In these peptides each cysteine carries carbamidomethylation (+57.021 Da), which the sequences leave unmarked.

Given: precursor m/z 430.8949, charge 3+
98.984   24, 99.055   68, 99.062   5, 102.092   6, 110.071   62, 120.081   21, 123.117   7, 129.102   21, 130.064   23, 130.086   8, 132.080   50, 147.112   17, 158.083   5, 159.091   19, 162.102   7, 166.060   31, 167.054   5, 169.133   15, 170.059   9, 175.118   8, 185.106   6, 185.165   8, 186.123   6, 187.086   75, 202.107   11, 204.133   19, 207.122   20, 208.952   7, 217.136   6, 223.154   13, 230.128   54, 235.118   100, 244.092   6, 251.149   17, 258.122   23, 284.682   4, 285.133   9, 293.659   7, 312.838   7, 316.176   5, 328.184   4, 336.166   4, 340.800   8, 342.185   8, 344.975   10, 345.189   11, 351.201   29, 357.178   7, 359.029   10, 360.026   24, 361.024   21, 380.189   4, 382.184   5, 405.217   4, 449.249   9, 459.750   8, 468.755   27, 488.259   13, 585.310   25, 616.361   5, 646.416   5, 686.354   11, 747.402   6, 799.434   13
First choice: AWPHLTPHFGK, probability 0.99
Mass error: -3.1 ppm
Bond coverage: 9 of 10
Cleavage: one end was not made by the enzyme
Explained peaks: 147.112 y1, 204.133 y2, 351.201 y3, 488.259 y4, 585.310 y5, 686.354 y6, 799.434 y7, 468.755 y8 2+, 312.838 y8 3+, 345.189 y9 3+, 258.122 b2, 129.102 y1-H2O, 130.086 y1-NH3, 186.123 y2-H2O, 459.750 y8-H2O 2+, 230.128 a2, 336.166 int(TPH), 382.184 int(PHF), 449.249 int(PHLT), 110.071 imm(H), 120.081 imm(F), 159.091 imm(W)

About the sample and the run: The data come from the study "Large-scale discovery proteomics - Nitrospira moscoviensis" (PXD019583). organism=Nitrospira moscoviensis. Proteins were digested with trypsin. Tandem mass spectra were obtained on Q Exactive.